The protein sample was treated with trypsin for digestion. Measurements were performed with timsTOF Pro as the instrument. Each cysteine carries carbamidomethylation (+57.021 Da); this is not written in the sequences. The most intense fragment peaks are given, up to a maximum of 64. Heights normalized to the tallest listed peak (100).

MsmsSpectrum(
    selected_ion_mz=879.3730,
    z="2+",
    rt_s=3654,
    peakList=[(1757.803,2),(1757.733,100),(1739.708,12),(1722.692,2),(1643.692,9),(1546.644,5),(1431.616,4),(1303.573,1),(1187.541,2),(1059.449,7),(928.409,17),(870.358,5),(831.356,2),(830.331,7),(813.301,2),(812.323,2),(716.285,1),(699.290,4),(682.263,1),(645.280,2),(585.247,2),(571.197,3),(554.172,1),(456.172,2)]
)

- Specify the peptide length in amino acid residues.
  It has 13 residues.

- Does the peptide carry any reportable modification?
  No, none to report.

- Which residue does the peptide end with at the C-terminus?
  Arginine [R].

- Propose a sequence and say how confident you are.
  - NPDEDKMPWCFYR: 99%

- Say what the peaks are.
  b4 at 456.172 | b5-17 at 554.172 | b5 at 571.197 | int(PDEDK) at 585.247 | y4 at 645.280 | b6-17 at 682.263 | b6 at 699.290 | int(PDEDKM) at 716.285 | b7-18 at 812.323 | b7-17 at 813.301 | b7 at 830.331 | y5 at 831.356 | precursor-18(2+) at 870.358 | y6 at 928.409 | y7 at 1059.449 | y8 at 1187.541 | y10 at 1431.616 | y11 at 1546.644 | y12 at 1643.692 | precursor at 1757.733

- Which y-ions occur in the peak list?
  y4, y5, y6, y7, y8, y10, y11 and y12.

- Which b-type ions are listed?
  b4, b5, b6 and b7.

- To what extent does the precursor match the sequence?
  A theoretical m/z of 879.3742 puts the error at -1.3 ppm.